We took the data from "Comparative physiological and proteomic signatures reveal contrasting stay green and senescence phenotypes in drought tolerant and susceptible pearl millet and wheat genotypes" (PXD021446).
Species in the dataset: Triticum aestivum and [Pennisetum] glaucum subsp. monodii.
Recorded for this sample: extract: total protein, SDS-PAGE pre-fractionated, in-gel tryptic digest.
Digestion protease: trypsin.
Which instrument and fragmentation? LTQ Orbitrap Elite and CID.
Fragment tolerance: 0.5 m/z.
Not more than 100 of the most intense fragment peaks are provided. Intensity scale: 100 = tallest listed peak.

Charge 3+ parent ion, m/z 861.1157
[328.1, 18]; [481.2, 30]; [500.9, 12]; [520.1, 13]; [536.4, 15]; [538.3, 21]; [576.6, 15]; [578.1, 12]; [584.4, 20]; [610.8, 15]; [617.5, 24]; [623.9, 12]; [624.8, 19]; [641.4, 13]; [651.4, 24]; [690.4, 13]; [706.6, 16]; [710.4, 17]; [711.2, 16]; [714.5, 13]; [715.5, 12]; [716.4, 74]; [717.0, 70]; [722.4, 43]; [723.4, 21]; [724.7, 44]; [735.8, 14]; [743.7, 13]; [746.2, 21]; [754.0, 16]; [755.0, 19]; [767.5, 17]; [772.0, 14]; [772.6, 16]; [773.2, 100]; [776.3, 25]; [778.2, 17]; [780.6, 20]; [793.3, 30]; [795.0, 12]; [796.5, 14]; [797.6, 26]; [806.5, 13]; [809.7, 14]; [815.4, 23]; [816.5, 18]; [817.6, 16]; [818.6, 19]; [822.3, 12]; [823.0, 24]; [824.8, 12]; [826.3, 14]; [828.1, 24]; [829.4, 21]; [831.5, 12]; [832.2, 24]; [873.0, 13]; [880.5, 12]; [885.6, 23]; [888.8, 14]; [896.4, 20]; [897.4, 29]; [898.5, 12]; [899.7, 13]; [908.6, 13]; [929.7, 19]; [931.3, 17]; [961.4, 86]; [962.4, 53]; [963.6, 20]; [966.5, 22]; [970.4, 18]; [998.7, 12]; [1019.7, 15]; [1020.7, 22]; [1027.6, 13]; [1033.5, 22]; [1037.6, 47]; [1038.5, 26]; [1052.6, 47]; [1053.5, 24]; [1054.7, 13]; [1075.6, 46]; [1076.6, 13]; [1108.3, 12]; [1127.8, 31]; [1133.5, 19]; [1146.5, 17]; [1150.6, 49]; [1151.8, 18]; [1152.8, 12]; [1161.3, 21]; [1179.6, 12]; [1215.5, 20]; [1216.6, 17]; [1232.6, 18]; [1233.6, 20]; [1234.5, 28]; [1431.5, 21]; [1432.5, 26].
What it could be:
1) LLTPAEVAAK(carb)LPSTANPAAADM(ox)VDR, good
Modifications: carbamylation on K10 and oxidation on M22
Molecular formula: C110H185N31O38S
Share of listed intensity explained: 34%
Cleavages seen: 11 of 24
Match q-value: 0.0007
Explained peaks: 536.4 = y4; 651.4 = y5; 716.4 = y14^2; 722.4 = y6; 723.4 = y6 13C; 724.7 = b7; 754.0 = b15^2; 773.2 = y15^2; 793.3 = y7; 929.7 = y18^2; 961.4 = y9; 962.4 = y9 13C; 1020.7 = b10-NH3; 1037.6 = b10; 1038.5 = b10 13C; 1075.6 = y10; 1076.6 = y10 13C; 1127.8 = y22^2; 1146.5 = y11; 1150.6 = b11